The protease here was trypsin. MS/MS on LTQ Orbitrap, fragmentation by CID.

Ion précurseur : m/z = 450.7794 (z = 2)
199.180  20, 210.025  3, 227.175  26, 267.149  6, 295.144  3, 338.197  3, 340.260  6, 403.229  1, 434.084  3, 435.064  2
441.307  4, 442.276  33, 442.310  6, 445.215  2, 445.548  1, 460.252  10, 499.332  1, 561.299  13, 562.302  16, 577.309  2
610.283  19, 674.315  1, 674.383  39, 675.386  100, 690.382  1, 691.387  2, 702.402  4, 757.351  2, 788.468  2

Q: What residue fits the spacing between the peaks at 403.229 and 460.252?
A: Here the gap is 57.023, a match for glycine (G) with its residue mass of 57.021.

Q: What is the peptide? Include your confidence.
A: IILTGLDR (very high, 99%)

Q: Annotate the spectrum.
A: 674.38 -> y_6; 227.18 -> b_2; 199.18 -> a_2; 561.30 -> y_5; 460.25 -> y_4; 340.26 -> b_3; 441.31 -> b_4; 403.23 -> y_3

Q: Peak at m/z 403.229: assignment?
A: What appears at m/z 403.229 is y_3, namely the last 3 residues (LDR), charge 1+.

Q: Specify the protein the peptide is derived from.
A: Poly(ribitol-phosphate) beta-N-acetylglucosaminyltransferase TarS (tarS, A0A0H3JPC6), residues 507 to 514.